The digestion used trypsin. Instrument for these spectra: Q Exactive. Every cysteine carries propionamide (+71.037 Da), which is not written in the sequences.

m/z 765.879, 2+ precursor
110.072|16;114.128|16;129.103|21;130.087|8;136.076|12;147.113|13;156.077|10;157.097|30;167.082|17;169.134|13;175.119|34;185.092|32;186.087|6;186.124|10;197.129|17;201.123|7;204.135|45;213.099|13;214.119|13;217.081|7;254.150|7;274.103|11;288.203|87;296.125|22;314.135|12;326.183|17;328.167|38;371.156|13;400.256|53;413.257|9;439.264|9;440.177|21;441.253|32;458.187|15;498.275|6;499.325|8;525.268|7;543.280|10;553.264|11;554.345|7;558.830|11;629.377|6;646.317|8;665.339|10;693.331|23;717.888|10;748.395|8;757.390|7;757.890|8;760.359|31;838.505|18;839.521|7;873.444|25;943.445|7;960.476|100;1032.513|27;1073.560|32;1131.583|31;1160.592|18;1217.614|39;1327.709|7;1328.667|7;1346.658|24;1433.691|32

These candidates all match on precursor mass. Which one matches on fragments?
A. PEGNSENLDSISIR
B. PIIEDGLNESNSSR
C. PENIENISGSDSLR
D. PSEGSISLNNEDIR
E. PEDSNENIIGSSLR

PSEGSISLNNEDIR (D). b and y ions matched in the spectrum: 3 for A, 2 for B, 3 for C, 15 for D and 3 for E.

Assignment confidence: 0.99
Marked peaks:
960.48	y8
288.20	y2
1217.61	y11
175.12	y1
185.09	b2
1073.56	y9
1433.69	y13
760.36	y6
157.10	a2
873.44	y7
1346.66	y12
296.13	b3-18
440.18	b5-18
1160.59	y10
167.08	b2-18
458.19	b5
371.16	b4
314.14	b3
274.10	internal SEG
553.26	b6-18
646.32	y5
201.12	internal SI
217.08	internal SE
943.45	y8-17